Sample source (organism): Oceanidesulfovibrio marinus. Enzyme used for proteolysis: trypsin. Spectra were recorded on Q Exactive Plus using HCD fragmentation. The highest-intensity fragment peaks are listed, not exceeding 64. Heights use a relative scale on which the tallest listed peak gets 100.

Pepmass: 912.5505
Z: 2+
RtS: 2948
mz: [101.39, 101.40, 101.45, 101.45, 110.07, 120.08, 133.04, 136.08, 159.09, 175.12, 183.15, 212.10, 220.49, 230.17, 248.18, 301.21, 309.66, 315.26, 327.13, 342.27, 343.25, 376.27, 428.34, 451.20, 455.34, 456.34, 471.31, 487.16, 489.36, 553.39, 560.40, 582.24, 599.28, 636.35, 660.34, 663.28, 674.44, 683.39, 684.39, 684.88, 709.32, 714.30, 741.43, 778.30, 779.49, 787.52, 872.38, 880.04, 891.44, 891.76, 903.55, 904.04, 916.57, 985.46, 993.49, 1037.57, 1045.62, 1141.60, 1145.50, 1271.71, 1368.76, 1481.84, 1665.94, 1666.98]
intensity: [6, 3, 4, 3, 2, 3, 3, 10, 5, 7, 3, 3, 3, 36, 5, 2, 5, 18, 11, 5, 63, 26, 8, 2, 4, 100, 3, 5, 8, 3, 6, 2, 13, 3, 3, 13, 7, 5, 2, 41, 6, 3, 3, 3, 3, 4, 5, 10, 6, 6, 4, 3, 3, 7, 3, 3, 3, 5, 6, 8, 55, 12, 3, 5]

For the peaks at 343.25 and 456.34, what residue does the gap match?
The interval measures 113.09 and matches leucine or isoleucine (L/I), residue mass 113.08.

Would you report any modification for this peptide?
Yes. What should be reported: a TMT 6/10/11-plex tag on the N-terminus and a TMT 6/10/11-plex tag on K12.

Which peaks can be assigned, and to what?
y1 +K(+229.16) (376.27); y2 +L (489.36); y3 +A (560.40); y4 +N (674.44); y5 +I (787.52); y6 +E (916.57); y7 +E (1045.62); y9 +PE (1271.71); y9²⁺ (636.35); y10 +P (1368.76); y10²⁺ (684.88); y11 +L (1481.84); y11²⁺ (741.43); b1 +(+229.16)-I (343.25); b2 +L (456.34); b3 +P (553.39); b5 +PE (779.49); b7 +EE (1037.57); a1 (315.26); a2 (428.34); parent-H2O²⁺ (903.55); parent-NH3²⁺ (904.04); int(PPEEE) (582.24); intact tag (230.17)

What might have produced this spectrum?
(+229.16)-ILPPEEEINALK(+229.16)
Match confidence: 99%

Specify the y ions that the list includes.
y1, y2, y3, y4, y5, y6, y7, y9, y10 and y11.

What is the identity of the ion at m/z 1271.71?
m/z 1271.71 is labelled y9, which refers to the last 9 residues (PEEEINALK), charge 1+.